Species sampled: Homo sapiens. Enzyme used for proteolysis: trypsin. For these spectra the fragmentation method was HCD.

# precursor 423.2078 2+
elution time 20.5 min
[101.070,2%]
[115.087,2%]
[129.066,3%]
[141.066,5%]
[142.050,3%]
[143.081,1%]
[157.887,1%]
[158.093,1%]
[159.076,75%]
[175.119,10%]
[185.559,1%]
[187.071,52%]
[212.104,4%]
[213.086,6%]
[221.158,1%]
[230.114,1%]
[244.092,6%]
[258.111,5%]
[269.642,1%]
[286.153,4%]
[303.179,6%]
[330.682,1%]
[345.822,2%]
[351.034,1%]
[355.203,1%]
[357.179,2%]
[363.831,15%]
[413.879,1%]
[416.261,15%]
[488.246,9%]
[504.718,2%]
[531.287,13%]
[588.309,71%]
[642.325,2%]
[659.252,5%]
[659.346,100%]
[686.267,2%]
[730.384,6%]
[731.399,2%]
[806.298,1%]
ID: N[+0.9840]AAGDLQR
Match probability: 0.99
Modified residues: deamidation on N1; Calculated mass: 844.4039 Da; Precursor mass error: -3.4 ppm; Matched intensity: 85%; Source protein: IgGFc-binding protein (FCGBP, Q9Y6R7); Species: Homo sapiens
Matched peaks: imm Q = 101.070; int AA-CO = 115.087; int AG = 129.066; int AA = 143.081; y1-NH3 = 158.093; a2 = 159.076; y1 = 175.119; b2 = 187.071; a3 = 230.114; int AGD = 244.092; b3 = 258.111; y2-NH3 = 286.153; y2 = 303.179; y7-NH3^2 = 357.179; y3 = 416.261; y4 = 531.287; y5 = 588.309; y6-NH3 = 642.325; y6 = 659.346; y7 = 730.384